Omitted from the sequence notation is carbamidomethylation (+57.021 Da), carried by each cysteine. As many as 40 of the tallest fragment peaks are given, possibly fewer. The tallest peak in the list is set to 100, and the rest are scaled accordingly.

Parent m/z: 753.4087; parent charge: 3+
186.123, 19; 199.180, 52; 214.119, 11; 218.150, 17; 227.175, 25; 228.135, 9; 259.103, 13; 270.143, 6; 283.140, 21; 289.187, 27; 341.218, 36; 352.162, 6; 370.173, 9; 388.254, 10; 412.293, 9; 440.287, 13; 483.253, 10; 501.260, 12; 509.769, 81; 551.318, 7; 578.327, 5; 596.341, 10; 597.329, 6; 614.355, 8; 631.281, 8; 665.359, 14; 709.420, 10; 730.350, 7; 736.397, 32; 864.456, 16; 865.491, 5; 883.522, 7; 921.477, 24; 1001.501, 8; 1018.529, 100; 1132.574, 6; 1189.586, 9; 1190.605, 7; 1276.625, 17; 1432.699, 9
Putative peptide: IINVSSIVGVSGNPGQANYVAAK
ID confidence: 99%
Elemental formula: C99H164N28O32; Monoisotopic mass: 2257.2066 Da; Precursor error: -1.1 ppm; Matched intensity: 91%; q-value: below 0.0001; Measured neutral mass: 2257.204 Da
Identified fragments:
186.123, 19 int NV-CO; 199.180, 52 a2; 214.119, 11 int NV; 218.150, 17 y2; 227.175, 25 b2; 228.135, 9 int IN; 259.103, 13 int SGN; 270.143, 6 unknown; 283.140, 21 int PGQ; 289.187, 27 y3; 341.218, 36 b3; 352.162, 6 unknown; 370.173, 9 unknown; 388.254, 10 y4; 412.293, 9 a4; 440.287, 13 b4; 483.253, 10 unknown; 501.260, 12 y10-NH3++; 509.769, 81 y10++; 551.318, 7 y5; 578.327, 5 unknown; 596.341, 10 b6-H2O; 597.329, 6 b6-NH3; 614.355, 8 b6; 631.281, 8 int PGQANY; 665.359, 14 y6; 709.420, 10 b7-H2O; 730.350, 7 unknown; 736.397, 32 y7; 864.456, 16 y8; 865.491, 5 unknown; 883.522, 7 b9; 921.477, 24 y9; 1001.501, 8 y10-NH3; 1018.529, 100 y10; 1132.574, 6 y11; 1189.586, 9 y12; 1190.605, 7 unknown; 1276.625, 17 y13; 1432.699, 9 unknown

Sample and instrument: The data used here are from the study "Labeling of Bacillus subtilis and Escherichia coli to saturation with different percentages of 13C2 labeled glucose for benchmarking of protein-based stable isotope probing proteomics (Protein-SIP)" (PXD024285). Organisms in this study: Escherichia coli and Bacillus subtilis subsp. subtilis 6051-HGW. Recorded for this sample: strain: ATCC 6051; material: cells; medium: Bacillus minimal medium with glucose; treatment: glucose-2-13C labeling; dose: 0% 13C2 glucose (natural abundance). The protease used was trypsin. Instrument: Q Exactive Plus; fragmentation: HCD.